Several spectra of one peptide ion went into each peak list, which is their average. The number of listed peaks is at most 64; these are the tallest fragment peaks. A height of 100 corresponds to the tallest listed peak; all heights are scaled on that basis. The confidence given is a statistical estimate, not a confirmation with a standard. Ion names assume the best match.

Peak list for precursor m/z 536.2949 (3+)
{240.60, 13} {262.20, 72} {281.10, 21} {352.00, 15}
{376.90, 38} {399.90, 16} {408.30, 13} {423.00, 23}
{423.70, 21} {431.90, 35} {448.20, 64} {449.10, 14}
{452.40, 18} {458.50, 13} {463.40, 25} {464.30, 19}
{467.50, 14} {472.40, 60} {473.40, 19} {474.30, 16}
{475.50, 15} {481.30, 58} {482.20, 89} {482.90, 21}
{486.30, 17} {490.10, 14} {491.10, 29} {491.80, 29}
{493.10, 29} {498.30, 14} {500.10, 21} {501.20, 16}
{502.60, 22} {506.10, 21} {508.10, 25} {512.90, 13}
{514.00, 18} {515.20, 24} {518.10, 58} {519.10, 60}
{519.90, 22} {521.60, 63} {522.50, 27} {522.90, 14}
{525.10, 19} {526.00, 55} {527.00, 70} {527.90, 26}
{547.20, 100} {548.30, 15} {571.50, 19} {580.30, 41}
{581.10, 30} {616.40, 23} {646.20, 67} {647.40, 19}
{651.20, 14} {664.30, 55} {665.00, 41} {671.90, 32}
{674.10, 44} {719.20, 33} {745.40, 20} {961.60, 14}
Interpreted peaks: 262.20 (y2 +SR), 376.90 (y3 +D), 448.20 (y4 +A), 547.20 (y5 +V), 646.20 (y6 +V), 745.40 (y7 +V), 519.10 (y9^2 +YQ), 719.20 (y12^2 +RPF), 431.90 (b6^2), 961.60 (b7 +V), 481.30 (b7^2), 580.30 (b9^2 +VV), 571.50 (b9-H2O^2 or b4), 449.10 (y4 isotope), 548.30 (y5 isotope)
Proposed sequence: (ac)-KRPFYQVVVADSR, 0.70; or K(ac)RPFYQVVVADSR, 0.25
Localization is not certain.

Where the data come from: The specimen is from Escherichia coli. Acquired with CID fragmentation. Low-resolution MS/MS; allow 0.5 m/z on fragment masses.